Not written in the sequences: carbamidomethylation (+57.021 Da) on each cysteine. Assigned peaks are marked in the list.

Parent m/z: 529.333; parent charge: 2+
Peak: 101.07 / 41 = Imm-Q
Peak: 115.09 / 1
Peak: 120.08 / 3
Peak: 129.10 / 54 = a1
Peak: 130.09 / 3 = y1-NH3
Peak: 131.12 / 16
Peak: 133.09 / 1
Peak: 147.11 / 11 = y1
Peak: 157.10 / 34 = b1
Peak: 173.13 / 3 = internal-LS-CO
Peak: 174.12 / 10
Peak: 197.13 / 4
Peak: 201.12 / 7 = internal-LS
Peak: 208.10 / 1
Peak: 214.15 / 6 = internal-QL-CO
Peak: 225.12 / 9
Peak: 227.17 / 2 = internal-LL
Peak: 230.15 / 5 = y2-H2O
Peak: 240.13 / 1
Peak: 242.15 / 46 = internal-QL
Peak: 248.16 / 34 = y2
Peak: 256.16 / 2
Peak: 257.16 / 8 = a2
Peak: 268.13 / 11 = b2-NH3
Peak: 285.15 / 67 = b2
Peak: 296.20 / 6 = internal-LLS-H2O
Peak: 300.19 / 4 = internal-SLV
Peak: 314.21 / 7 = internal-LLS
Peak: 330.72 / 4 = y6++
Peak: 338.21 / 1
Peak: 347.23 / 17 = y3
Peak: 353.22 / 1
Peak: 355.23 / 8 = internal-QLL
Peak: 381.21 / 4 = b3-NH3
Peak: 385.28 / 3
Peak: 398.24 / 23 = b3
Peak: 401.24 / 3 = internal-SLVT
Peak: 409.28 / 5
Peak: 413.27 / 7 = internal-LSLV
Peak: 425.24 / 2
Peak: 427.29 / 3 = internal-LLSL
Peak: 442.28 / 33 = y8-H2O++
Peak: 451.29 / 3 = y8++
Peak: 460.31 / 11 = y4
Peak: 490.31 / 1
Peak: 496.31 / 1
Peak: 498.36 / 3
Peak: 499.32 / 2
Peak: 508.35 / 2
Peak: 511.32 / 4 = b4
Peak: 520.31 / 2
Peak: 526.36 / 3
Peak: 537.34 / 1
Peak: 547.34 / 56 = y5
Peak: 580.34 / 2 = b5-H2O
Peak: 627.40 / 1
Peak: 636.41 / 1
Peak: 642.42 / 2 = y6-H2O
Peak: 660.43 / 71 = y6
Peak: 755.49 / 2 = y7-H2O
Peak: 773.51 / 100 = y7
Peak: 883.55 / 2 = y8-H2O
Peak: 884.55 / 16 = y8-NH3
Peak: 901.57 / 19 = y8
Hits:
1. (+43.01)-LQLLSLVTK | 0.99
Modified residues: carbamylation on the N-terminus; Calculated monoisotopic mass: 1056.6543 Da; Matched intensity: 90%; Cleavages seen: 8 of 8; Source protein: Gasdermin-E (GSDME, O60443); Position in protein: 31-39; Observed mass: 1056.651 Da; Order not shown by the fragments: none

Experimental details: Origin (species): Homo sapiens. Conditions of this sample: material: cell line; strain: 59M. The digestion used trypsin. Fragmentation technique: HCD.